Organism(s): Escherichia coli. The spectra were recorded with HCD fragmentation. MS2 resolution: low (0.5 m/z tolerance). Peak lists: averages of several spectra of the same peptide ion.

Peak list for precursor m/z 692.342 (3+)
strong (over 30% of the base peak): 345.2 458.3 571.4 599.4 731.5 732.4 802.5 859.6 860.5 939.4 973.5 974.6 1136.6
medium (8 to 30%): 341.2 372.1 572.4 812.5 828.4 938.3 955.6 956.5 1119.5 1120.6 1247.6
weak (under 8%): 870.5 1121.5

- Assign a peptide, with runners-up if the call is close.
  FSHLNPDQYNGAC(cam)LLGLR, probability 0.99

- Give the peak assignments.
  {"345.2": "y(3)", "372.1": "b(3)", "458.3": "y(4)", "571.4": "y(5)", "572.4": "y(5) isotope", "599.4": "b(5)", "731.5": "y(6)", "732.4": "y(6) isotope", "802.5": "y(7)", "859.6": "y(8)", "939.4": "b(8)", "955.6": "y(17)-18(2+)", "956.5": "y(9)-17", "973.5": "y(9)", "974.6": "y(9) isotope", "1119.5": "y(10)-17", "1120.6": "y(10)-17 isotope", "1136.6": "y(10)", "1247.6": "y(11)-17"}

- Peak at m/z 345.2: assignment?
  Ion y(3) is the peak at m/z 345.2: the last 3 residues (GLR), charge 1+.